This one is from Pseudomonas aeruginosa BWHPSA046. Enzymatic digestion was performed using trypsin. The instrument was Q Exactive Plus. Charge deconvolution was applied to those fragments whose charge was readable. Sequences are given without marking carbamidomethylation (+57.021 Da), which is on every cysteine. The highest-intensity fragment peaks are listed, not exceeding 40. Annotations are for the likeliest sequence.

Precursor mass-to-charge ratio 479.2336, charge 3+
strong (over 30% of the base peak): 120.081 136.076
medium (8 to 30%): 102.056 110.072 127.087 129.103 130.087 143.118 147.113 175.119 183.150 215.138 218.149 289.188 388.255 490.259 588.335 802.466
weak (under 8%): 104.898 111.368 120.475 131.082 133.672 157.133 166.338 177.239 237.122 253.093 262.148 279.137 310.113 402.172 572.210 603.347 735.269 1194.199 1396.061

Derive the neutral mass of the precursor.
It is 1434.679 Da, since (m/z − 1.00728) × 3 gives that value.

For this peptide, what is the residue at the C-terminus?
Lysine (K)

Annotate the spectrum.
147.113 -> y1 +K; 218.149 -> y2 +A; 289.188 -> y3 +A; 388.255 -> y4 +V; 588.335 -> y6 +AE; 490.259 -> y9^2+ +DYL; 572.210 -> b5; 735.269 -> b6 +Y; 129.103 -> y1-H2O; 130.087 -> y1-NH3; 253.093 -> HD internal; 310.113 -> DGH internal; 102.056 -> imm(E); 110.072 -> imm(H); 120.081 -> imm(F); 136.076 -> imm(Y)

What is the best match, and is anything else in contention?
FDGHDYLAEVAAK
Confidence: 0.99
Close rivals: nothing close

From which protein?
UDP-N-acetylmuramoyl-tripeptide--D-alanyl-D-alanine ligase (murF, Q9HVZ7), residues 49 to 61.

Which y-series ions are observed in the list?
y1, y2, y3, y4, y6 and y9.

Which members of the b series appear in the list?
b5 and b6.